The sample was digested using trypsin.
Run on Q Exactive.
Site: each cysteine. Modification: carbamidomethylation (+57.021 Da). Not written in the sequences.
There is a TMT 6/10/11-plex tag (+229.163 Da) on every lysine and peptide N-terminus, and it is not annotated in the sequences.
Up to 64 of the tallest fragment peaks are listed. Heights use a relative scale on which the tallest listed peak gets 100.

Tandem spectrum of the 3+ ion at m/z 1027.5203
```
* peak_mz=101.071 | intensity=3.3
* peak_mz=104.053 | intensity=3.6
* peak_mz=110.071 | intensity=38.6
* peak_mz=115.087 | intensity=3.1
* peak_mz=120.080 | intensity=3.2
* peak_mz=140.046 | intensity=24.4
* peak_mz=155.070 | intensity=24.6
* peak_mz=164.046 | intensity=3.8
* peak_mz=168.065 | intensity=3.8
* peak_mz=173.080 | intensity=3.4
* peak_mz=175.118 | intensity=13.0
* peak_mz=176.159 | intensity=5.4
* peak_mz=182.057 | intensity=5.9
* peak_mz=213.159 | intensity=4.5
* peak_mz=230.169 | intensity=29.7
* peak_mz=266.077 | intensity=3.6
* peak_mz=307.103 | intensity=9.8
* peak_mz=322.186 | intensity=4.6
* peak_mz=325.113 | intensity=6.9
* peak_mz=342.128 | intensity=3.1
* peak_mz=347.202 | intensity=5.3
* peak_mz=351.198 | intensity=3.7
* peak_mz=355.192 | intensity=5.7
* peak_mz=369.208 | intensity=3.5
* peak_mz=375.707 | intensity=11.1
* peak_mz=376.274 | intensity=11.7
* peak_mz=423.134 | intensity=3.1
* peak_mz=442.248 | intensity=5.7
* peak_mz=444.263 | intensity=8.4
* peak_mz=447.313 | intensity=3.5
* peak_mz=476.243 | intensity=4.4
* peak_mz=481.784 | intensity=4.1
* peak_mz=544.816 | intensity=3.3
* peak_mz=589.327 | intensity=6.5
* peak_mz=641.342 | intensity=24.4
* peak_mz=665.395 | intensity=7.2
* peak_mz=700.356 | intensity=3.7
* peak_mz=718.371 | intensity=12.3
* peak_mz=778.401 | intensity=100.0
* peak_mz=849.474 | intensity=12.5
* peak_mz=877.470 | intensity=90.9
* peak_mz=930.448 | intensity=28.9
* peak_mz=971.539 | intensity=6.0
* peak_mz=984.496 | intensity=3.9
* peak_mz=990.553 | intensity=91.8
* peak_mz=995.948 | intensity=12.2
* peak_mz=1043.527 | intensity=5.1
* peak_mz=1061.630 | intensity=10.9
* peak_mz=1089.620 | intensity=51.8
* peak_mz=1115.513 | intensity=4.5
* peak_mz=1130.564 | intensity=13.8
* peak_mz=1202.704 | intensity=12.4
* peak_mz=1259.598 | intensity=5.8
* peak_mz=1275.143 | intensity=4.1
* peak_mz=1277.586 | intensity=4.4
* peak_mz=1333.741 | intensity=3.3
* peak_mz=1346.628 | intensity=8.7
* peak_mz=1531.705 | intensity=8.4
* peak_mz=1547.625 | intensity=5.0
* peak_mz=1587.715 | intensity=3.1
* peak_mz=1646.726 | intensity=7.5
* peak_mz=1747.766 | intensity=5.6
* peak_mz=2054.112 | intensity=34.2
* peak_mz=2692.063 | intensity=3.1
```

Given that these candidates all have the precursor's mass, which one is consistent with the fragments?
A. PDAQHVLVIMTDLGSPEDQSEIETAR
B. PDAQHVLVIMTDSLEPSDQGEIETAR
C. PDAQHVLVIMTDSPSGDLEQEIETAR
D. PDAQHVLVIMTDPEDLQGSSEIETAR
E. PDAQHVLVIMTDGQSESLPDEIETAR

Option: E; peptide: PDAQHVLVIMTDGQSESLPDEIETAR. Matching the b and y ions to the spectrum gives 16 for A, 16 for B, 16 for C, 16 for D and 19 for E.

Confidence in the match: confident, 99%
Fragment ions:
imm. Q 101.071
imm. M 104.053
imm. H 110.071
y1 175.118
int. VL 213.159
cleaved tag 230.169
int. PDE 342.128
y3 347.202
b2 442.248
y4 476.243
y5 589.327
b4 641.342
y6-H2O 700.356
y6 718.371
b5 778.401
a6 849.474
b6 877.470
y8 930.448
b7 990.553
y9 1043.527
a8 1061.630
b8 1089.620
y10 1130.564
b9 1202.704
y11 1259.598
b10 1333.741
y12 1346.628
y14 1531.705